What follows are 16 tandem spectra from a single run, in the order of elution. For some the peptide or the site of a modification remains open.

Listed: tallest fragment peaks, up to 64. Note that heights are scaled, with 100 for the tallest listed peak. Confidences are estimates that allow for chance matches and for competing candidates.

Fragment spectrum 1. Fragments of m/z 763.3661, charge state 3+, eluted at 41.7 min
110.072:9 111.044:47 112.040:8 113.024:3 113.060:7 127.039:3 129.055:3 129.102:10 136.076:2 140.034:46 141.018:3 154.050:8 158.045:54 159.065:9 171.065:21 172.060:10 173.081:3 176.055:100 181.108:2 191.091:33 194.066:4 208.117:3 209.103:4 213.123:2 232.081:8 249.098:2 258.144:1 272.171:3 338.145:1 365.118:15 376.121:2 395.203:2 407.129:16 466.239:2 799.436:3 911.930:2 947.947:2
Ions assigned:
* 272.171 = y2
* 911.930 = y15++
* 258.144 = b2
* 395.203 = b3
* 466.239 = b4
* 799.436 = y7-NH3
* 129.102 = a1
* 110.072 = Imm-H
* 136.076 = Imm-Y
Matches:
* (cam)-VTHAHNEGFYVC(cam)PGPHRPR - 0.30
* VTH(cam)AHNEGFYVC(cam)PGPHRPR - 0.05
Observed mass: 2287.076 Da

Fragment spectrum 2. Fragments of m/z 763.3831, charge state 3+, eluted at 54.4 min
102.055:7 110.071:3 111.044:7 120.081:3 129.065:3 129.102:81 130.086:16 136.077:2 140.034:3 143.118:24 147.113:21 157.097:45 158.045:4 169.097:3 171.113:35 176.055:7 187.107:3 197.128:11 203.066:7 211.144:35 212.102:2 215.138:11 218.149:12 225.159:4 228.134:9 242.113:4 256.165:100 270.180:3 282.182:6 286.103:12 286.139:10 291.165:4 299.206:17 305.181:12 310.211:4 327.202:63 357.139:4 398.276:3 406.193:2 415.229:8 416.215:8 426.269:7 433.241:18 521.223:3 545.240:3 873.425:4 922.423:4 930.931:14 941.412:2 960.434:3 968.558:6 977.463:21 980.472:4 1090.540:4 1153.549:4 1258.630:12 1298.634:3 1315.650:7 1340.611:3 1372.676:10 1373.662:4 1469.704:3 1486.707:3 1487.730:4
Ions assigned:
* 147.113 = y1
* 218.149 = y2
* 305.181 = y3
* 433.241 = y4
* 977.463 = y9
* 1090.540 = y10
* 1258.630 = y12
* 1315.650 = y13
* 1372.676 = y14
* 1486.707 = y15
* 873.425 = y18++
* 930.931 = y19++
* 980.472 = y20++
* 157.097 = b2
* 256.165 = b3
* 327.202 = b4
* 426.269 = b5
* 130.086 = y1-NH3
* 415.229 = y4-H2O
* 416.215 = y4-NH3
* 960.434 = y9-NH3
* 1298.634 = y13-NH3
* 1469.704 = y15-NH3
* 922.423 = y19-NH3++
* 129.102 = a2
* 299.206 = a4
* 398.276 = a5
* 143.118 = internal-VA-CO
* 169.097 = internal-PA
* 171.113 = internal-VA
* 203.066 = internal-DS
* 212.102 = internal-GGP
* 270.180 = internal-VVA
* 282.182 = internal-PAL
* 286.139 = internal-AVD
* 102.055 = Imm-E
Matches:
* GVVAVDSTANGGPALGSREDQSAK as its M+2 isotope - 0.99
Explained intensity: 79%; Source protein: Amino acid transporter (Slc1a5, Q5U647); Observed mass: 2287.127 Da (M+2 peak)

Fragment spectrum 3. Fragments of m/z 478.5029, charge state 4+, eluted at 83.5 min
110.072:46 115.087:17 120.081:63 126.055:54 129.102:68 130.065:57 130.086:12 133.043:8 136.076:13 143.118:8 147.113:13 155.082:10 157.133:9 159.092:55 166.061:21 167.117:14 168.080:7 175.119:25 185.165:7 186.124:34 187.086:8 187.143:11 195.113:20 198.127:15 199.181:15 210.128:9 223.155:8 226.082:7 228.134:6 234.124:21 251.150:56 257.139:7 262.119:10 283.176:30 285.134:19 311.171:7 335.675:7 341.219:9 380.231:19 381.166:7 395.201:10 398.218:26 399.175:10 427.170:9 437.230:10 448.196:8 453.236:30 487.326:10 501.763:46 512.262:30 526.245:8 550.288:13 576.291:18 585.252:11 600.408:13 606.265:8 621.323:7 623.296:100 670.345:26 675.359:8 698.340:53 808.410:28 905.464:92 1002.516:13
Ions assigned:
* 175.119 = y1
* 395.201 = y3
* 526.245 = y4
* 623.296 = y5
* 808.410 = y7
* 905.464 = y8
* 453.236 = y8++
* 1002.516 = y9
* 501.763 = y9++
* 550.288 = y10++
* 251.150 = b2
* 398.218 = b3
* 512.262 = b4
* 698.340 = b5
* 606.265 = y5-NH3
* 223.155 = a2
* 670.345 = a5
* 155.082 = internal-PG
* 167.117 = internal-PP-CO
* 186.124 = internal-GK
* 195.113 = internal-PP
* 234.124 = internal-FN-CO
* 257.139 = internal-HF-CO
* 262.119 = internal-FN
* 283.176 = internal-PGK
* 285.134 = internal-HF
* 380.231 = internal-PPGK
* 399.175 = internal-HFN
* 448.196 = internal-FNW
* 585.252 = internal-HFNW
* 110.072 = Imm-H
* 120.081 = Imm-F
* 136.076 = Imm-Y
* 159.092 = Imm-W
Matches:
* IHFNWLPPPGKPMGYR as its M+1 isotope - 0.99
Explained intensity: 68%; Source protein: Integrin beta-4 (Itgb4, A2A863); Observed mass: 1909.982 Da (M+1 peak)

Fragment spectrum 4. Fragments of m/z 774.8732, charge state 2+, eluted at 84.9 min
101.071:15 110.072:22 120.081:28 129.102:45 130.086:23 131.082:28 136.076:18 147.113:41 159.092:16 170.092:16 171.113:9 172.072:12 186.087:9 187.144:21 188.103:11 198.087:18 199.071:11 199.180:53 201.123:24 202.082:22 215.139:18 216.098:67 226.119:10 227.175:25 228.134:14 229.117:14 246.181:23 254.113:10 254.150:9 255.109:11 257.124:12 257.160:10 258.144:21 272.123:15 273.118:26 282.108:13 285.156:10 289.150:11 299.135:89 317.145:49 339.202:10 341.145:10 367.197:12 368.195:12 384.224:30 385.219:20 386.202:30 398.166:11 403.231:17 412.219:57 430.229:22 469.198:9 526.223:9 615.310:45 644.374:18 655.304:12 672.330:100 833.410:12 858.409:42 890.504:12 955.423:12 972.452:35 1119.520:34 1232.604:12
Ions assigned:
* 147.113 = y1
* 403.231 = y3
* 615.310 = y5
* 672.330 = y6
* 858.409 = y7
* 972.452 = y8
* 1119.520 = y9
* 1232.604 = y10
* 216.098 = b2
* 317.145 = b3
* 430.229 = b4
* 129.102 = y1-H2O
* 130.086 = y1-NH3
* 257.160 = y2-H2O
* 258.144 = y2-NH3
* 385.219 = y3-H2O
* 386.202 = y3-NH3
* 655.304 = y6-NH3
* 955.423 = y8-NH3
* 198.087 = b2-H2O
* 299.135 = b3-H2O
* 412.219 = b4-H2O
* 131.082 = a1
* 188.103 = a2
* 289.150 = a3
* 187.144 = internal-TL-CO
* 215.139 = internal-TL
* 257.124 = internal-QQ
* 341.145 = internal-PDQ
* 398.166 = internal-GPDQ
* 101.071 = Imm-Q
* 120.081 = Imm-F
* 159.092 = Imm-W
Matches:
* (cam)-TGTLFNWGPDQQK - 0.75
Observed mass: 1547.732 Da

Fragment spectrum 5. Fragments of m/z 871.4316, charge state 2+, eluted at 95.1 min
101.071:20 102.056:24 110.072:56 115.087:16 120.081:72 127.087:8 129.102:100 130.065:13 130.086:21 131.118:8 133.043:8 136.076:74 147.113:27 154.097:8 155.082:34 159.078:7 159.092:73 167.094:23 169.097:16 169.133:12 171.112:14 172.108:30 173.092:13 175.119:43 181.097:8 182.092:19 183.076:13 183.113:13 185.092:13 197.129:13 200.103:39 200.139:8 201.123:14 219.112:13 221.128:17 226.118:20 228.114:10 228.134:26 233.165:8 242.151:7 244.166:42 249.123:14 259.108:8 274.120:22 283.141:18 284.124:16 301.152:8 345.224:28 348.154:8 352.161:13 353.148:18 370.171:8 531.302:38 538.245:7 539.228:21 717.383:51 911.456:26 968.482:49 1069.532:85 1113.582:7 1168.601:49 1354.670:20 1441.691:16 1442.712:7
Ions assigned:
* 175.119 = y1
* 345.224 = y3
* 531.302 = y4
* 717.383 = y5
* 911.456 = y6
* 968.482 = y7
* 1069.532 = y8
* 1168.601 = y9
* 1354.670 = y10
* 200.103 = b2
* 301.152 = b3
* 182.092 = b2-H2O
* 183.076 = b2-NH3
* 283.141 = b3-H2O
* 284.124 = b3-NH3
* 370.171 = b4-H2O
* 101.071 = a1
* 172.108 = a2
* 155.082 = internal-AT-H2O
* 159.078 = internal-TG
* 171.112 = internal-GL
* 173.092 = internal-AT
* 183.113 = internal-VT-H2O
* 201.123 = internal-VT
* 274.120 = internal-SW
* 110.072 = Imm-H
* 159.092 = Imm-W
Matches:
* QATSWVTGH(cam)WWGLR - 0.90
Explained intensity: 52%; Observed mass: 1740.849 Da

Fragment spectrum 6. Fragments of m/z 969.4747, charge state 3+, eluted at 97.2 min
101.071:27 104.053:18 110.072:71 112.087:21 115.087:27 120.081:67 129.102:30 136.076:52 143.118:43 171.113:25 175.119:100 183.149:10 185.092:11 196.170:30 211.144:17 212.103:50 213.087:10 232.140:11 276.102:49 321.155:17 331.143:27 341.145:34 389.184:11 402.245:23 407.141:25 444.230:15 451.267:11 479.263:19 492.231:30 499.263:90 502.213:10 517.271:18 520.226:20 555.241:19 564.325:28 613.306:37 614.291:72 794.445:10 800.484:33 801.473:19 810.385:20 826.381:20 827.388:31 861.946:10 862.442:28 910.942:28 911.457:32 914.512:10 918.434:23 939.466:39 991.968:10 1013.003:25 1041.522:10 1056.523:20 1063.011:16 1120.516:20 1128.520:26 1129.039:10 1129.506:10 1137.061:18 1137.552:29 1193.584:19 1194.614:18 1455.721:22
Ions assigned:
* 175.119 = y1
* 1137.552 = y20++
* 276.102 = b3
* 407.141 = b4
* 520.226 = b5
* 1129.039 = y20-NH3++
* 502.213 = b5-H2O
* 492.231 = a5
* 104.053 = Imm-M
* 112.087 = Imm-R-NH3
Matches:
* MGSMIISLTETVC(cam)ATN(deam)LC(cam)NRPRPGAR - 0.25
* MGSMIISLTETVC(cam)ATNLC(cam)N(deam)RPRPGAR - 0.25
* MGSMIISLTETVC(cam)ATNLC(cam)NRPRPGAR as its M+1 isotope - 0.10
Observed mass: 2905.402 Da

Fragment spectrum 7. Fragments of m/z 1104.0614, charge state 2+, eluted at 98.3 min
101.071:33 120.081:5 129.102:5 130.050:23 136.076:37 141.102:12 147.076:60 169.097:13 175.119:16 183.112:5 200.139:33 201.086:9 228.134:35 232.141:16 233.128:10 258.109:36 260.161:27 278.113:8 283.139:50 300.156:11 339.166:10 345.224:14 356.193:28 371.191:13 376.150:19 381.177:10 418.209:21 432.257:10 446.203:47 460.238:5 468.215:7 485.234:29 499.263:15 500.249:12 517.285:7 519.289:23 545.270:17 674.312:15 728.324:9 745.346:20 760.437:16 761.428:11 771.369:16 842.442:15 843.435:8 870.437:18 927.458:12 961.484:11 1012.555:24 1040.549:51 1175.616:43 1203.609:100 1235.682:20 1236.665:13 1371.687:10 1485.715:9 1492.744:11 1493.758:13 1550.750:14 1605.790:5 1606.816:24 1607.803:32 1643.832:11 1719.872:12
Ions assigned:
* 147.076 = y1
* 260.161 = y2
* 460.238 = y4
* 499.263 = b4
* 771.369 = b7
* 870.437 = b8
* 927.458 = b9
* 1040.549 = b10
* 1203.609 = b11
* 1371.687 = b13
* 130.050 = y1-NH3
* 842.442 = a8
* 1012.555 = a10
* 1175.616 = a11
* 283.139 = internal-PAN
* 300.156 = internal-VEA
* 446.203 = internal-YPAN
* 545.270 = internal-PANYV
* 674.312 = internal-PANYVE
* 101.071 = Imm-Q
* 136.076 = Imm-Y
Matches:
* (cam)-GRLDSGQVGLYPANYVEAIQ - 0.65
* GRLD(cam)SGQVGLYPANYVEAIQ - 0.05
Observed mass: 2206.108 Da

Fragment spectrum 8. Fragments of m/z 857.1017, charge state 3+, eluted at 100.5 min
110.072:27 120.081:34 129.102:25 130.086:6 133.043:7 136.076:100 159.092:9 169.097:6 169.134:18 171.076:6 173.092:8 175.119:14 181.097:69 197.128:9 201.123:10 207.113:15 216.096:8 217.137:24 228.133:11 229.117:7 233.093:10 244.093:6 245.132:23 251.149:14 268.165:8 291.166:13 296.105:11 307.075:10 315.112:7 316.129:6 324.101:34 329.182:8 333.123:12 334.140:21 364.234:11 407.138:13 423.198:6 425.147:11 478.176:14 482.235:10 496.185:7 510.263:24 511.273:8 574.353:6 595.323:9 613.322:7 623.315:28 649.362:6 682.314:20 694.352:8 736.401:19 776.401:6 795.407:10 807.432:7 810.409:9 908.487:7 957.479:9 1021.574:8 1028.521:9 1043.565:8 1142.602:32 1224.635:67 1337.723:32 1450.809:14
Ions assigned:
* 175.119 = y1
* 510.263 = y4
* 682.314 = y6
* 810.409 = y7
* 957.479 = y8
* 1028.521 = y9
* 1224.635 = y11
* 1337.723 = y12
* 1450.809 = y13
* 908.487 = y16++
* 324.101 = b2
* 425.147 = b3
* 496.185 = b4
* 407.138 = b3-H2O
* 478.176 = b4-H2O
* 296.105 = a2
* 169.134 = internal-PV-CO
* 173.092 = internal-TA
* 197.128 = internal-PV
* 201.123 = internal-IS
* 229.117 = internal-DL
* 251.149 = internal-LH
* 268.165 = internal-PVA
* 315.112 = internal-C(cam)TA-H2O
* 329.182 = internal-AISG
* 333.123 = internal-C(cam)TA
* 364.234 = internal-LHI
* 423.198 = internal-GDLH
* 110.072 = Imm-H
* 120.081 = Imm-F
* 133.043 = Imm-C(cam)
* 136.076 = Imm-Y
Matches:
* YC(cam)TAISGDLHILPVAFKGDSFTR as its M+1 isotope - 0.99
Explained intensity: 57%; Source protein: Epidermal growth factor receptor (Egfr, Q01279); Observed mass: 2568.283 Da (M+1 peak)

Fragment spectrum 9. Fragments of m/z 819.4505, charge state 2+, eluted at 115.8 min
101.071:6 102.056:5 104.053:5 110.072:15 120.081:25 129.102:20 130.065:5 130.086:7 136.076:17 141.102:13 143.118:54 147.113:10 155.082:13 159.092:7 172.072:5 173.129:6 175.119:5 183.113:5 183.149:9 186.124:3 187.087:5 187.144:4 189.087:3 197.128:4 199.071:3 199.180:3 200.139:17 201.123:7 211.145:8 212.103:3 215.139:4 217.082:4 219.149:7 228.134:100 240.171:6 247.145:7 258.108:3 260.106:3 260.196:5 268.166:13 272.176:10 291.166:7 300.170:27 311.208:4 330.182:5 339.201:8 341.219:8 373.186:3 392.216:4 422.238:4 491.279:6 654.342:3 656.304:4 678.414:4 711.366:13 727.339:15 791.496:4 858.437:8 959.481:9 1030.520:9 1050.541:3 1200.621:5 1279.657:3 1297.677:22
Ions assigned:
* 147.113 = y1
* 291.166 = y3
* 491.279 = y5
* 654.342 = y6
* 711.366 = y7
* 858.437 = y8
* 959.481 = y9
* 1030.520 = y10
* 1200.621 = y12
* 1297.677 = y13
* 228.134 = b2
* 341.219 = b3
* 129.102 = y1-H2O
* 130.086 = y1-NH3
* 186.124 = y2-H2O
* 1279.657 = y13-H2O
* 143.118 = a1
* 200.139 = a2
* 155.082 = internal-PG
* 173.129 = internal-SL-CO
* 183.113 = internal-SL-H2O
* 183.149 = internal-LP-CO
* 201.123 = internal-SL
* 211.145 = internal-LP
* 268.166 = internal-GLP
* 339.201 = internal-PGLA
* 120.081 = Imm-F
* 136.076 = Imm-Y
Matches:
* (cam)-LGLPGLATFGYSLSGK - 0.75
Observed mass: 1636.886 Da

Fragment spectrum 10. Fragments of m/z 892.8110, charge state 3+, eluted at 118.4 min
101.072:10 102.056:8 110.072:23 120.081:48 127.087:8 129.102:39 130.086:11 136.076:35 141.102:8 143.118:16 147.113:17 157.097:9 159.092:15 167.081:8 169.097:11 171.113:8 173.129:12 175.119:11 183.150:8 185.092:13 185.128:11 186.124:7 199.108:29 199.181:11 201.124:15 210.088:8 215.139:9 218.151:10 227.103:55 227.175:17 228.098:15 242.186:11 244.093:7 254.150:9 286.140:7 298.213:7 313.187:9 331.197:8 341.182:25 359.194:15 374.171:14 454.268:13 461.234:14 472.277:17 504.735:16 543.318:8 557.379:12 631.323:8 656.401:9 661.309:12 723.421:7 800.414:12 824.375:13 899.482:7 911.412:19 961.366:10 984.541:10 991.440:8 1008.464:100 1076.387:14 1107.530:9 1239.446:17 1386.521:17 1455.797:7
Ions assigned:
* 147.113 = y1
* 218.151 = y2
* 461.234 = y4
* 661.309 = y6
* 824.375 = y7
* 911.412 = y8
* 1008.464 = y9
* 504.735 = y9++
* 1107.530 = y10
* 359.194 = b4
* 472.277 = b5
* 656.401 = b7
* 1455.797 = b15
* 129.102 = y1-H2O
* 130.086 = y1-NH3
* 201.124 = y2-NH3
* 991.440 = y9-NH3
* 228.098 = b3-H2O
* 341.182 = b4-H2O
* 454.268 = b5-H2O
* 331.197 = a4
* 286.140 = internal-LDG
* 298.213 = internal-IIA
* 102.056 = Imm-E
* 136.076 = Imm-Y
Matches:
* ASSIIIALTDGKLDGLVPSYAENEAK as its M+1 isotope - 0.90
Explained intensity: 46%; Source protein: Anthrax toxin receptor 2 (Antxr2, Q6DFX2); Observed mass: 2675.411 Da (M+1 peak)

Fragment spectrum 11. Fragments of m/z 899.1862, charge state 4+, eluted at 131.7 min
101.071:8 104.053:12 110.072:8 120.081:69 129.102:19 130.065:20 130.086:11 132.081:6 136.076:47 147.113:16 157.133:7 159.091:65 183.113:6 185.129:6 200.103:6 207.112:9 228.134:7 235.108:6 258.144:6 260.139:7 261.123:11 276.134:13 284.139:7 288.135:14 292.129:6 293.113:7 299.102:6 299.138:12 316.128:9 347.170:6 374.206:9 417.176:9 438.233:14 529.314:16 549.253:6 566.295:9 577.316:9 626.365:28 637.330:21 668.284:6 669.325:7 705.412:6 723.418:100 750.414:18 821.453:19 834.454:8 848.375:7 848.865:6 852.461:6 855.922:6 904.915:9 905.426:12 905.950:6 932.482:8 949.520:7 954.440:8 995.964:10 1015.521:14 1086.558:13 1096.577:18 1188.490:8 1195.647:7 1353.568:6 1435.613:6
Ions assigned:
* 147.113 = y1
* 821.453 = y7
* 905.950 = y16++
* 626.365 = b6
* 723.418 = b7
* 129.102 = y1-H2O
* 130.086 = y1-NH3
* 932.482 = y8-H2O
* 954.440 = y17-NH3++
* 200.103 = b4-NH3++
* 705.412 = b7-H2O
* 110.072 = Imm-H
* 136.076 = Imm-Y
Matches:
* SARTPLPTVNERDTENHTSVDGYTEPHIQ(deam)PTK as its M+2 isotope - 0.45
* SARTPLPTVNERDTEN(deam)HTSVDGYTEPHIQPTK as its M+2 isotope - 0.05
Observed mass: 3592.716 Da (M+2 peak)

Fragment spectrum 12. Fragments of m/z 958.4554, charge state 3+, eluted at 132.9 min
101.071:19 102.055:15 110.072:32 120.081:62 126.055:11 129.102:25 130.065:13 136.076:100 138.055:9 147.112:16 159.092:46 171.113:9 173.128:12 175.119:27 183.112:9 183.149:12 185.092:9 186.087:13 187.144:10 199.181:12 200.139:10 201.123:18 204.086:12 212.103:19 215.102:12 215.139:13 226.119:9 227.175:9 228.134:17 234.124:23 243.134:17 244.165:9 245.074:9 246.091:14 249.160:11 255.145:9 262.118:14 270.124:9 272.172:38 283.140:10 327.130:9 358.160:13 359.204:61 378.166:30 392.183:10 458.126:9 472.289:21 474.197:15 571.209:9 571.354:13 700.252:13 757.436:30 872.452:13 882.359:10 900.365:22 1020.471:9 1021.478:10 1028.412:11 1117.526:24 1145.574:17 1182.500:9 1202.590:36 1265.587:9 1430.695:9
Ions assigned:
* 175.119 = y1
* 272.172 = y2
* 359.204 = y3
* 472.289 = y4
* 571.354 = y5
* 757.436 = y6
* 872.452 = y7
* 1145.574 = y9
* 1202.590 = y10
* 1430.695 = y12
* 458.126 = b3
* 571.209 = b4
* 700.252 = b5
* 900.365 = b7
* 1028.412 = b8
* 255.145 = y2-NH3
* 228.134 = y4-NH3++
* 882.359 = b7-H2O
* 1182.500 = b10-H2O
* 358.160 = internal-LED
* 101.071 = Imm-Q
* 102.055 = Imm-E
* 110.072 = Imm-H
* 159.092 = Imm-W
Matches:
* C(cam)C(cam)HLETVQATLEDLGWSDWVLSPR as its M+1 isotope - 0.99
Explained intensity: 43%; Source protein: Growth/differentiation factor 15 (Gdf15, Q9Z0J7); Observed mass: 2872.344 Da (M+1 peak)

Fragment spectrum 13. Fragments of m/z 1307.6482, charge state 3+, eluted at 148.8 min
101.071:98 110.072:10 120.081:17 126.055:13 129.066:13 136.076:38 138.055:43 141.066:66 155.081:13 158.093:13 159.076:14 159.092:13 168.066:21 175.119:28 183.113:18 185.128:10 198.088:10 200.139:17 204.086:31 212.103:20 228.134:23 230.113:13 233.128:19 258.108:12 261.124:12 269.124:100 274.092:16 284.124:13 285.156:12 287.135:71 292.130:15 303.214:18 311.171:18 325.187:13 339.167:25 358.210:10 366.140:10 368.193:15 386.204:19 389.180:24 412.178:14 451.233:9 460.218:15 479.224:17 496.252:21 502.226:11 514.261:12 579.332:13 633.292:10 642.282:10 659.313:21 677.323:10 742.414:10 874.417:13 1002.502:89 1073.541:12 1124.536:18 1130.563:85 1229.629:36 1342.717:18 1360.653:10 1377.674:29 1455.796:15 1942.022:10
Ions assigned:
* 303.214 = y2
* 1002.502 = y7
* 1073.541 = y8
* 1130.563 = y9
* 1229.629 = y10
* 1342.717 = y11
* 1455.796 = y12
* 159.076 = b2
* 287.135 = b3
* 386.204 = b4
* 514.261 = b6
* 677.323 = b7
* 141.066 = b2-H2O
* 269.124 = b3-H2O
* 368.193 = b4-H2O
* 496.252 = b6-H2O
* 659.313 = b7-H2O
* 358.210 = a4
* 129.066 = internal-GA
* 185.128 = internal-AI
* 200.139 = internal-QV-CO
* 212.103 = internal-TQ-H2O
* 228.134 = internal-QV
* 230.113 = internal-TQ
* 233.128 = internal-PY-CO
* 261.124 = internal-PY
* 285.156 = internal-QVG
* 292.130 = internal-GAY
* 325.187 = internal-VGAP
* 389.180 = internal-GAPY
* 101.071 = Imm-Q
* 120.081 = Imm-F
* 136.076 = Imm-Y
* 159.092 = Imm-W
Matches:
* GTQVGAYFGSAIALADLNNDGWQDLLVGAPYYFERK as its M+1 isotope - 0.85
Explained intensity: 67%; Source protein: Integrin alpha-3 (Itga3, Q62470); Observed mass: 3919.923 Da (M+1 peak)

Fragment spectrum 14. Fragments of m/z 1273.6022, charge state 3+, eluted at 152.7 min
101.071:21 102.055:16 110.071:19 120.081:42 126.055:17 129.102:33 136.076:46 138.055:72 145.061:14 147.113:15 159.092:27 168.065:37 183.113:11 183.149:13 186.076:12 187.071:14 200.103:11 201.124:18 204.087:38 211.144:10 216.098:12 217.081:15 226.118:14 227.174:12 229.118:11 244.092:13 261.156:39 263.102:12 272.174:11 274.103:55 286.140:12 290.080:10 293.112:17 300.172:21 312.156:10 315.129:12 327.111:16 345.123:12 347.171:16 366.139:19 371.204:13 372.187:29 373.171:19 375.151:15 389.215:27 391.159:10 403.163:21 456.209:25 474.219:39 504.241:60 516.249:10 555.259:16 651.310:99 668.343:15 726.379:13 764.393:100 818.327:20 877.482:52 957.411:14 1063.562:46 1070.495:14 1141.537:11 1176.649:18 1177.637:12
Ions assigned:
* 147.113 = y1
* 261.156 = y2
* 389.215 = y3
* 504.241 = y4
* 651.310 = y5
* 764.393 = y6
* 877.482 = y7
* 1063.562 = y8
* 1176.649 = y9
* 145.061 = b2
* 274.103 = b3
* 373.171 = b4
* 474.219 = b5
* 818.327 = b8
* 129.102 = y1-H2O
* 371.204 = y3-H2O
* 372.187 = y3-NH3
* 456.209 = b5-H2O
* 183.113 = internal-VT-H2O
* 183.149 = internal-PL-CO
* 187.071 = internal-GE
* 201.124 = internal-VT
* 211.144 = internal-PL
* 216.098 = internal-SQ
* 217.081 = internal-ES
* 227.174 = internal-LL
* 229.118 = internal-EV
* 244.092 = internal-DQ
* 263.102 = internal-FD
* 272.174 = internal-LW-CO
* 286.140 = internal-GEV
* 290.080 = internal-C(cam)E
* 293.112 = internal-YE
* 300.172 = internal-LW
* 327.111 = internal-PSC(cam)-H2O
* 345.123 = internal-PSC(cam)
* 391.159 = internal-FDQ
* 403.163 = internal-LC(cam)E
* 516.249 = internal-LLC(cam)E
* 555.259 = internal-PSC(cam)PL
* 668.343 = internal-PSC(cam)PLL
* 101.071 = Imm-Q
* 102.055 = Imm-E
* 120.081 = Imm-F
* 136.076 = Imm-Y
* 159.092 = Imm-W
Matches:
* SGEVTPSC(cam)PLLC(cam)ELLYESEFDSQLWIIFDQNK as its M+1 isotope - 0.85
Explained intensity: 77%; Observed mass: 3817.785 Da (M+1 peak)

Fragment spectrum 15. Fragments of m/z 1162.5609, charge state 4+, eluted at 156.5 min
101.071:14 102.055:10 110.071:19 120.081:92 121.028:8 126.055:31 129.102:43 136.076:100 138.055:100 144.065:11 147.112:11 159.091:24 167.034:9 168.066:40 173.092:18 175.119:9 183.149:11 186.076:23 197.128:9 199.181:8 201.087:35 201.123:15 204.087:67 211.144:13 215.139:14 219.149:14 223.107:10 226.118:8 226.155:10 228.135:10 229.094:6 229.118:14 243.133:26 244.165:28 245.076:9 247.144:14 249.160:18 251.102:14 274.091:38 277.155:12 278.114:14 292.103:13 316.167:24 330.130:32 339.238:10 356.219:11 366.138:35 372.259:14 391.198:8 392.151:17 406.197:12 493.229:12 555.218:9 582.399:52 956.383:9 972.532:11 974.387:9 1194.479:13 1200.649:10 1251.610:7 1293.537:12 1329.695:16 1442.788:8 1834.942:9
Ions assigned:
* 147.112 = y1
* 244.165 = y2
* 372.259 = y3
* 582.399 = y5
* 972.532 = y8
* 1200.649 = y10
* 1329.695 = y11
* 1442.788 = y12
* 1251.610 = y20++
* 201.087 = b2
* 330.130 = b3
* 974.387 = b9
* 1194.479 = b11
* 1293.537 = b12
* 129.102 = y1-H2O
* 226.155 = y2-H2O
* 956.383 = b9-H2O
* 173.092 = a2
* 339.238 = internal-PIK
* 356.219 = internal-IEI
* 391.198 = internal-NYI
* 406.197 = internal-YIE
* 493.229 = internal-SYIE
* 101.071 = Imm-Q
* 102.055 = Imm-E
* 120.081 = Imm-F
* 136.076 = Imm-Y
Matches:
* AEEVDEDSVYGVFVSYIEIYN(deam)NYIYDLLEEVQFDPIKPK as its M+1 isotope - 0.45
* AEEVDEDSVYGVFVSYIEIYNN(deam)YIYDLLEEVQFDPIKPK as its M+1 isotope - 0.40
* AEEVDEDSVYGVFVSYIEIYNNYIYDLLEEVQFDPIKPK as its M+2 isotope - 0.05
Source protein: Kinesin-like protein KIF23 (Kif23, E9Q5G3); Observed mass: 4646.214 Da (M+1 peak)

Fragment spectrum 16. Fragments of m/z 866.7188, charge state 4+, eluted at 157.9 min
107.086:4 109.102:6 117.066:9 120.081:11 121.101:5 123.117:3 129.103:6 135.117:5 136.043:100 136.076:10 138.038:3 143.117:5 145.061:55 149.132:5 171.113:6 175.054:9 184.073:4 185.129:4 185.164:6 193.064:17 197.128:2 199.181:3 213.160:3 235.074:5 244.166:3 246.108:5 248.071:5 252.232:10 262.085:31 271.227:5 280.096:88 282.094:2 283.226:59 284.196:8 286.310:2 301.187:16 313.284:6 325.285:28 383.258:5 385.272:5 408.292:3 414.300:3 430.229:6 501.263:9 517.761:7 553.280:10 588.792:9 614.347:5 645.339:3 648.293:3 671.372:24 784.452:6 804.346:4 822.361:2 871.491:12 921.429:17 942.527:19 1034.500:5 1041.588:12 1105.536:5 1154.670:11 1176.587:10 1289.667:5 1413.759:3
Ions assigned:
* 244.166 = y2
* 301.187 = y3
* 430.229 = y4
* 501.263 = y5
* 614.347 = y6
* 671.372 = y7
* 784.452 = y8
* 871.491 = y9
* 942.527 = y10
* 1041.588 = y11
* 1154.670 = y12
* 1413.759 = y14
* 648.293 = b5
* 822.361 = b7
* 921.429 = b8
* 1034.500 = b9
* 517.761 = b9++
* 1105.536 = b10
* 553.280 = b10++
* 1176.587 = b11
* 588.792 = b11++
* 1289.667 = b12
* 645.339 = b12++
* 129.103 = y1-H2O
* 804.346 = b7-H2O
* 284.196 = internal-VLA
* 136.076 = Imm-Y
Matches:
* RC(cam)SMLSSVLAALIGIVGSAYC(cam)VIVASLGLAEGPK as its M+1 isotope - 0.99
Explained intensity: 31%; Source protein: Transmembrane 4 L6 family member 1 (Tm4sf1, Q64302); Observed mass: 3462.846 Da (M+1 peak)

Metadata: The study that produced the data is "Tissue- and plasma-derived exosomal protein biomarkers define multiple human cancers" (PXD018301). Organisms in this study: Homo sapiens and Mus musculus. The sample: strain: Pan02 (pancreatic cancer cell line); material: exosomes from cell culture supernatant; extract: sequential ultracentrifugation, tryptic digest. Digestion enzyme: trypsin. Fragmentation was carried out by HCD.